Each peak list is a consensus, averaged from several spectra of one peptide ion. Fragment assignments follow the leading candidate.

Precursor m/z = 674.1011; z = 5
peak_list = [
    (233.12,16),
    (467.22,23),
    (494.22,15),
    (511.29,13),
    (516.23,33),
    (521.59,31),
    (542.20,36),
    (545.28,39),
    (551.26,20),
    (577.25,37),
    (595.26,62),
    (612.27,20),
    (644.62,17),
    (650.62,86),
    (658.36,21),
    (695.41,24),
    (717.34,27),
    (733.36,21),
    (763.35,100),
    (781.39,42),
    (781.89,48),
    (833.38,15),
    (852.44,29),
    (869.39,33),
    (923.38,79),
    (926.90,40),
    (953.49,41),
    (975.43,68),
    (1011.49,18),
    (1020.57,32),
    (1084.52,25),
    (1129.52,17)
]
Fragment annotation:
545.28,y4
658.36,y5 +L
852.44,y7 +GH
953.49,y8 +T
1084.52,y9 +M
869.39,y15^2
926.90,y16^2 +D
975.43,y17^2 +P
650.62,y17^3
494.22,b4
595.26,b5 +T
763.35,b7 +PA
923.38,b8 +C[+57.0215]
577.25,b5-H2O
ID: KDSYTPAC[+57.0215]PYAYPDGGESWHMTGHLC[+57.0215]IPR, probability 90%
Monoisotopic mass: 3365.4692 Da | Matched intensity: 60% | Backbone bonds with an ion: 12 of 28

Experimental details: Derived from Zea mays. Ions fragmented via CID.